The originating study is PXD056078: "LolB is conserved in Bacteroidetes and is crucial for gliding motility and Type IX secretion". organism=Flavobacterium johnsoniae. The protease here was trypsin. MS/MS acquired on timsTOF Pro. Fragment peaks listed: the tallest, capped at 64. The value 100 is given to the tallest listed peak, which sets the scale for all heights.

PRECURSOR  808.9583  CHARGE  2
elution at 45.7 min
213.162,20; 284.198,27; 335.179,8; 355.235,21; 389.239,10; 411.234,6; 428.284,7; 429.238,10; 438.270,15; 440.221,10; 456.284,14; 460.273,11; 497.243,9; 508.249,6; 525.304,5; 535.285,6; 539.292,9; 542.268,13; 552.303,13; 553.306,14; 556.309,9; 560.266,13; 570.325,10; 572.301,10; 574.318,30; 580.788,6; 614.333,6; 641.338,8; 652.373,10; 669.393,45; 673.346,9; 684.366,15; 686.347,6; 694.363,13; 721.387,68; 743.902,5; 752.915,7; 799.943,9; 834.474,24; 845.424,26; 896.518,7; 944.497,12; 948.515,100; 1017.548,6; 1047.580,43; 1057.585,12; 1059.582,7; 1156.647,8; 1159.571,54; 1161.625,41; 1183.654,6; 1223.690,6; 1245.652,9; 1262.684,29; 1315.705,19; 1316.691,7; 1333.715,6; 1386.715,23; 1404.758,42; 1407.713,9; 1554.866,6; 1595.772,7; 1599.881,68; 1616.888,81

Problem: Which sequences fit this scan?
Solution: IVAATNVNLFNAIEK
Confidence in the match: 0.99
Also possible: n/a

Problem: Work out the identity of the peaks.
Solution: y8 948.515 | y6 721.387 | b7 669.393 | y9 1047.580 | y13 1404.758 | y10 1161.625 | y5 574.318 | y11 1262.684 | b3 284.198 | y7 834.474 | b4 355.235 | b2 213.162 | y12-18 1315.705 | b5-18 438.270 | b5 456.284 | b6-17 553.306 | y13-17^2 694.363 | y4 460.273 | y3 389.239 | b7-17 652.373 | b6 570.325 | y11-17 1245.652 | precursor-18^2 799.943 | y5-18 556.309 | y12-17 1316.691 | a5 428.284 | b9 896.518 | y12 1333.715 | y14-17^2 743.902

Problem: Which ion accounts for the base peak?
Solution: The peak at m/z 948.515 is assigned to y8, which represents the last 8 residues (NLFNAIEK), charge 1+.